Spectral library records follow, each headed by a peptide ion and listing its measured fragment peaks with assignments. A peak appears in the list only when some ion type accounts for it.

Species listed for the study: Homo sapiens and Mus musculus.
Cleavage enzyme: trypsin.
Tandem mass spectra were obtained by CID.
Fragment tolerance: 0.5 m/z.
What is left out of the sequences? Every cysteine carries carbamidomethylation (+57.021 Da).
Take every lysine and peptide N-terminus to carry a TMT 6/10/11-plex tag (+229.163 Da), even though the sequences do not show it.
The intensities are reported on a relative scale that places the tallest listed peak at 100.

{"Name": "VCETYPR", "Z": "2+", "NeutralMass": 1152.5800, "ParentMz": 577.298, "peaks": [[272.08, 13, "y2"], [418.15, 5, "y3-17"], [489.11, 10, "b2"], [536.20, 100, "y4"], [537.21, 27, "y4 iso1"], [568.31, 80, "p-18^2"], [590.20, 12, "a3"], [618.13, 82, "b3"], [701.25, 7, "b4-18"], [719.18, 47, "b4"], [720.01, 4, "b4 iso1"], [825.34, 46, "y6"], [826.27, 6, "y6 iso1"], [864.34, 9, "b5-18"], [882.23, 56, "b5"], [883.26, 21, "b5 iso1"]]}
Match confidence: high, 99%

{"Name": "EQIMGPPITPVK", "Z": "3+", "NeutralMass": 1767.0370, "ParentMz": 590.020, "peaks": [[286.94, 34, "y3^2"], [337.12, 24, "y4^2"], [376.11, 18, "y1"], [475.15, 5, "y2"], [490.47, 17, "y7^2"], [519.43, 22, "y8^2"], [548.64, 52, "b8^2"], [572.25, 100, "y3"], [573.19, 46, "y3 iso1"], [584.23, 54, "p-18^3"], [598.93, 98, "b9^2"], [673.31, 19, "y4"], [731.24, 21, "b4"], [732.30, 12, "b4 iso1"], [788.25, 24, "b5"], [1095.44, 7, "b8"], [1196.57, 13, "b9"], [1197.45, 9, "b9 iso1"]]}
Match confidence: high, 99%

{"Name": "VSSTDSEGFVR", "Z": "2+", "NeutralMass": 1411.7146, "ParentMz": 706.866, "peaks": [[301.26, 11, "a1"], [329.20, 13, "b1"], [478.15, 36, "y4"], [479.31, 6, "y4 iso1"], [691.28, 4, "a5"], [694.27, 100, "y6"], [695.37, 22, "y6 iso1"], [697.81, 47, "p-18^2"], [719.32, 91, "b5"], [809.23, 4, "y7"], [810.22, 2, "y7 iso1"], [935.37, 27, "b7"], [936.26, 9, "b7 iso1"], [992.40, 12, "b8"], [1084.29, 41, "y10"], [1085.33, 12, "y10 iso1"], [1139.34, 14, "b9"]]}
Match confidence: high, 99%

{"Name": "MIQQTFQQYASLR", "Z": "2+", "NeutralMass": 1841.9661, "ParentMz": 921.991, "peaks": [[361.07, 72, "b1"], [602.26, 88, "b3"], [603.19, 42, "b3 iso1"], [730.30, 83, "b4"], [737.38, 62, "y6"], [1106.47, 47, "b7"], [1113.56, 85, "y9"], [1114.44, 65, "y9 iso1"], [1482.62, 100, "y12"]]}
Match confidence: high, 99%